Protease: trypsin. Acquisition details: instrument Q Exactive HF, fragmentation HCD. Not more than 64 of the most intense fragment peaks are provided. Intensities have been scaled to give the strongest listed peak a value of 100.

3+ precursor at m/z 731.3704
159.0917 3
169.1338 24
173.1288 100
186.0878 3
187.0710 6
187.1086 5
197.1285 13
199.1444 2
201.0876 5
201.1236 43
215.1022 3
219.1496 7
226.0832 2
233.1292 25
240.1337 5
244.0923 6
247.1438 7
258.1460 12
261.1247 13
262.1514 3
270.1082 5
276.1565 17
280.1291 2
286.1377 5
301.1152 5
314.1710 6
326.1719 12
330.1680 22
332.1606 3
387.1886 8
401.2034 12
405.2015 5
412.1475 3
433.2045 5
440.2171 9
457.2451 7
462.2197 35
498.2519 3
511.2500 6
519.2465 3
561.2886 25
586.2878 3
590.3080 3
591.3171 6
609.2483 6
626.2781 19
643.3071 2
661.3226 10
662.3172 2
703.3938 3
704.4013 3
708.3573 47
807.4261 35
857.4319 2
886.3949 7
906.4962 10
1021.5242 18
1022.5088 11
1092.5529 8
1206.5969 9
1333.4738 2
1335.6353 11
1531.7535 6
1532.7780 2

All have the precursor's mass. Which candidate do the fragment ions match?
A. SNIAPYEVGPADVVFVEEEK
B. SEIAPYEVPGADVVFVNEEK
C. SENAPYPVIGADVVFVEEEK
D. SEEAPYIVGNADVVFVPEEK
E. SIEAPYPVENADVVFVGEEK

Option E. Count the b and y ions that match: 2 for A, 9 for B, 2 for C, 2 for D and 18 for E.

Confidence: 90%
Interpreted peaks:
mz,ion
276.1565,y2
405.2015,y3
462.2197,y4
561.2886,y5
708.3573,y6
807.4261,y7
906.4962,y8
1021.5242,y9
1092.5529,y10
1206.5969,y11
1335.6353,y12
1531.7535,y14
201.1236,b2
330.1680,b3
401.2034,b4
498.2519,b5
661.3226,b6
857.4319,b8
258.1460,y2-18
387.1886,y3-18
643.3071,b6-18
173.1288,a2
169.1338,int(PV-28)
186.0878,int(NA)
187.0710,int(AD)
187.1086,int(DV-28)
197.1285,int(PV)
199.1444,int(VV)
201.0876,int(EA)
215.1022,int(DV)
219.1496,int(VF-28)
226.0832,int(EN-18)
233.1292,int(PY-28)
244.0923,int(EN)
247.1438,int(VF)
261.1247,int(PY)
286.1377,int(ADV)
301.1152,int(NAD)
314.1710,int(IEA)
326.1719,int(PVE)
332.1606,int(APY)
440.2171,int(PVEN)
457.2451,int(PYPV)
511.2500,int(PVENA)
586.2878,int(PYPVE)
626.2781,int(PVENAD)